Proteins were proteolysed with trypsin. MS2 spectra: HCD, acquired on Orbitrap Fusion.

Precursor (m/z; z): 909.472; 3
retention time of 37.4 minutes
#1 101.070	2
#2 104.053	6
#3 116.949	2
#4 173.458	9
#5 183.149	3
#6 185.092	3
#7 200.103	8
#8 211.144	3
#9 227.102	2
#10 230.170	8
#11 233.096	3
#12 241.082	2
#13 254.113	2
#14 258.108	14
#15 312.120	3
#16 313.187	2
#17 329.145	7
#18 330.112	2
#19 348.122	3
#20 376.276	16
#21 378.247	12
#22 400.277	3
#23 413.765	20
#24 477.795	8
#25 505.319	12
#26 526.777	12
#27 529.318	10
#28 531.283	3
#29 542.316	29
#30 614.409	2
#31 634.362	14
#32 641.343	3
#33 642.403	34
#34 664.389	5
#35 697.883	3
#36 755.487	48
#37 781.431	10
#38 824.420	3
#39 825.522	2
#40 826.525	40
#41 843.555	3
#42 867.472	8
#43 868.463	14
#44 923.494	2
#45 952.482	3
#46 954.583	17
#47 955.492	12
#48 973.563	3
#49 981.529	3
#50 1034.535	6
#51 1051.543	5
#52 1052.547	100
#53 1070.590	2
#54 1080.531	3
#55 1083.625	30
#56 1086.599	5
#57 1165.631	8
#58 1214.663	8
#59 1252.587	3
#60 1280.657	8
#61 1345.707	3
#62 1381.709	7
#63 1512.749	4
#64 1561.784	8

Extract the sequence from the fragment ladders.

At charge 3+, a precursor m/z of 909.472 gives a neutral mass of 2725.394 Da.

In the y series, reading runs from the C-terminus and begins at water plus a proton (19.018):
y1 376.276: +357.258 = K(+229.16)
y2 505.319: +129.043 = E
y3 634.362: +129.043 = E
y4 781.431: +147.069 = F
y5 868.463: +87.032 = S
y6 955.492: +87.029 = S
y7 1052.547: +97.055 = P
y8 1165.631: +113.084 = L/I
y9 1280.657: +115.026 = D
y10 1381.709: +101.052 = T
y11 1512.749: +131.040 = M
Last y ion to MH+: 1213.65 = a gap of unknown composition

b-ion ladder, read starting at the N-terminus, from a single proton (1.007):
b2 400.277: +399.270 = a gap (could be A + V, or G + L/I, after taking off the terminal +229.16, in either order)
b3 529.318: +129.041 = E
b4 642.403: +113.085 = L/I
b5 755.487: +113.084 = L/I
b6 826.525: +71.038 = A
b7 954.583: +128.058 = Q
b8 1083.625: +129.042 = E
b9 1214.663: +131.038 = M
b10 1345.707: +131.044 = M
b12 1561.784: +216.077 = a gap (could be D + T, or E + S, in either order)

The steps fix [399.270 Da]ELLAQEMMTDLPSSFEEK[TMT6plex], where a mass stands for residues that they leave open. Leu and Ile weigh the same, so both are written L.

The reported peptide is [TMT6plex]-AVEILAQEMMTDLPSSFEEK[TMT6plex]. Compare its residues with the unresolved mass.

Gap 399.270 -> [TMT6plex]-AV (399.268)
Whole peptide: calculated 2725.396 Da, measured 2725.394.

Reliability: confident
Peak identities:
101.07: immonium Q
104.05: immonium M
183.15: internal LP-CO
185.09: internal PS
200.10: internal AQ
211.14: internal LP
230.17: whole tag
233.10: internal MT
258.11: internal QE
313.19: internal LAQ
329.15: internal AQE
330.11: internal MTD-H2O
348.12: internal MTD
376.28: y(1)
400.28: b(2)
505.32: y(2)
526.78: y(7)^2
529.32: b(3)
614.41: a(4)
634.36: y(3)
642.40: b(4)
755.49: b(5)
781.43: y(4)
826.53: b(6)
868.46: y(5)
954.58: b(7)
955.49: y(6)
1034.54: y(7)-H2O
1052.55: y(7)
1083.63: b(8)
1165.63: y(8)
1214.66: b(9)
1280.66: y(9)
1345.71: b(10)
1381.71: y(10)
1512.75: y(11)
1561.78: b(12)